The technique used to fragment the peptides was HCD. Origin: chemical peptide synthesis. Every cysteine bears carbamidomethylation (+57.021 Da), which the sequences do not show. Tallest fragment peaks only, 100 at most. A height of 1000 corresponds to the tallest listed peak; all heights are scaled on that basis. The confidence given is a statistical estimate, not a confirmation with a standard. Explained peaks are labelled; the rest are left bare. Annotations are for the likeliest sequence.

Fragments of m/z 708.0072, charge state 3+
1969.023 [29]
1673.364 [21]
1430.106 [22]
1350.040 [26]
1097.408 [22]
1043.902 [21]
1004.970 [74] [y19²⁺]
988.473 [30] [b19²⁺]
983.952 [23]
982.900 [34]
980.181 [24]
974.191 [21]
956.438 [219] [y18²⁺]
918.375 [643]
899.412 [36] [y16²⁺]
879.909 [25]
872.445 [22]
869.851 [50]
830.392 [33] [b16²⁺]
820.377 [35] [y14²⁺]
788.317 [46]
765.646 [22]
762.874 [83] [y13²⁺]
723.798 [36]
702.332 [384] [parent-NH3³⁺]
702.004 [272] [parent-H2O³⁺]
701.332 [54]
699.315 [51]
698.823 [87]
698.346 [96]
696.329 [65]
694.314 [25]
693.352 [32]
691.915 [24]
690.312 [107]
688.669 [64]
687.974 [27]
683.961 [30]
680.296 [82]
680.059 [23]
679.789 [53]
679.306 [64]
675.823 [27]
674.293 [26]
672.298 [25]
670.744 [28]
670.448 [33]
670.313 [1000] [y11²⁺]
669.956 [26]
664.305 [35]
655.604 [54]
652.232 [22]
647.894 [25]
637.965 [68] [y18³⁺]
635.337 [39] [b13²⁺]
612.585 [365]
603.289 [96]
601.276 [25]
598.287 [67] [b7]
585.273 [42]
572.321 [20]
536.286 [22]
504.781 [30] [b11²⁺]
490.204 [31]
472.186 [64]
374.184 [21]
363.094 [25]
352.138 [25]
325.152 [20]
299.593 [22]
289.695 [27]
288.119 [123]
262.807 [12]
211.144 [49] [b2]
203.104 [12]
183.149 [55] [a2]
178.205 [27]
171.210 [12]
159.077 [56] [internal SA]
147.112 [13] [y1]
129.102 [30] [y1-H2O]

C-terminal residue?
K (lysine).

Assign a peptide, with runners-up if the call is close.
LPGGSADGKPKNFTCEVCGK
Est. probability: 99%